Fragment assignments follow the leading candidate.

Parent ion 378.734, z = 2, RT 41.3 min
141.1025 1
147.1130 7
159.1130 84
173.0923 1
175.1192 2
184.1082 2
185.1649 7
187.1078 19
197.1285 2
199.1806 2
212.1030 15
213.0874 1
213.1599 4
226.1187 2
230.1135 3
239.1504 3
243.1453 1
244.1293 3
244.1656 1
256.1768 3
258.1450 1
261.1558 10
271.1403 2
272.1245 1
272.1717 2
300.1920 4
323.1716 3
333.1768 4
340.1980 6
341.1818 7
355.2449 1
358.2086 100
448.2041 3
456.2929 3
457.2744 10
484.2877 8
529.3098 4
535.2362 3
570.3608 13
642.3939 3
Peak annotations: 147.1130 = y1, 261.1558 = y2, 358.2086 = y3, 457.2744 = y4, 570.3608 = y5, 187.1078 = b2, 300.1920 = b3, 243.1453 = y2-H2O, 244.1293 = y2-NH3, 340.1980 = y3-H2O, 341.1818 = y3-NH3, 159.1130 = a2, 184.1082 = PN-CO internal, 185.1649 = VL-CO internal, 197.1285 = VP internal, 212.1030 = PN internal, 213.1599 = VL internal
Possible peptides: {"SVLVPNK": "confident"}
Calculated mass: 755.4541 Da; Intensity explained: 84%; Backbone bonds with an ion: 5 of 6; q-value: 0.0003; Source protein: Protein ELYS (Ahctf1, Q8CJF7); Location: 2007-2013; Neutral mass: 755.453 Da; Stretches of unproven order: S1-V2

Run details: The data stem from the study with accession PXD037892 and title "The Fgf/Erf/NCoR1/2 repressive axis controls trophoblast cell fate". The material is from Mus musculus. Digestion of the proteins employed trypsin. How were the ions fragmented? By HCD.